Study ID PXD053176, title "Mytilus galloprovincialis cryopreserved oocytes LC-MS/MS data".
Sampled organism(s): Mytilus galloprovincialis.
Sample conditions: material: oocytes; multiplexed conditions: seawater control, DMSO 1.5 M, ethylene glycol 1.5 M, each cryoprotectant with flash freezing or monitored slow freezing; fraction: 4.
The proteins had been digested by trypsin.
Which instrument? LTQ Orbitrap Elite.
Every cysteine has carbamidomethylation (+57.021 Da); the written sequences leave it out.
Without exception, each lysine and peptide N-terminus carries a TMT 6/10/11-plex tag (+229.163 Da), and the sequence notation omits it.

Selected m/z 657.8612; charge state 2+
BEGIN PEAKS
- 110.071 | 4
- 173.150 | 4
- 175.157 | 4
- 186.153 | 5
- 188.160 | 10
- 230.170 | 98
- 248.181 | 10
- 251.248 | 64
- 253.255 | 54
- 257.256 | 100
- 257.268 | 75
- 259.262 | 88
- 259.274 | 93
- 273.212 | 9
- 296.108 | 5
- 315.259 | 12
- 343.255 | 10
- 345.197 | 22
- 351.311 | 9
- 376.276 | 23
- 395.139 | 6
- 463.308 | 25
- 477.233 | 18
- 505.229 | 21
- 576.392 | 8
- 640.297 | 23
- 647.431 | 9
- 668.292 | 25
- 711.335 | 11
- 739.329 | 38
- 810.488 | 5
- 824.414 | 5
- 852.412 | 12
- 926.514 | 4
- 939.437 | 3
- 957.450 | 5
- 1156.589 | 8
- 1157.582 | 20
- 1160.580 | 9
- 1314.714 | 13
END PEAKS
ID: DCYAISK
Assignment confidence: 0.99
PTMs: only the fixed ones
Precursor error: +1.8 ppm
Explained intensity: 38%
Bond coverage: 6 of 6
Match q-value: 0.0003
Source protein: Arsenite methyltransferase (MGAL_10B025177, A0A8B6F131)
Residues: 85-91
Observed mass: 1313.708 Da
Residues whose order the peaks leave open: none
Fragment assignments: whole tag (230.17), b1 (345.20), y1 (376.28), int CYA (395.14), y2 (463.31), a2 (477.23), b2 (505.23), y3 (576.39), a3 (640.30), y4 (647.43), b3 (668.29), a4 (711.34), b4 (739.33), y5 (810.49), a5 (824.41), b5 (852.41), b6 (939.44), p (1314.71)